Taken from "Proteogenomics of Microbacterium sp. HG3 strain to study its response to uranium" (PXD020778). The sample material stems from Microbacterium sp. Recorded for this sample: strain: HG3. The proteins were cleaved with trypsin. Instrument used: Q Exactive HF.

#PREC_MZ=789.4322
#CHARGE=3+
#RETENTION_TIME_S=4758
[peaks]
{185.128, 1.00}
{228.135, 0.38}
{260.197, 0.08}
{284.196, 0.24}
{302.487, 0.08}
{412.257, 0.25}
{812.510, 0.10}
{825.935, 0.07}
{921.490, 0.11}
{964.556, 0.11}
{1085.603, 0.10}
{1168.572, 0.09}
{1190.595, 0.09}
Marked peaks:
y_2	260.197
y_6	812.510
y_9	1085.603
y_16++	921.490
b_2	185.128
b_3	284.196
b_4	412.257
b_16-NH3++	825.935
internal VQ	228.135
Best hit: AIVQLAADRDDLGSELRPWLK
Match confidence: highly likely, 90%
Alternative assignments: n/a
Chemical formula: C105H172N30O32
Mass error: -0.3 ppm
Bond coverage: 7 of 20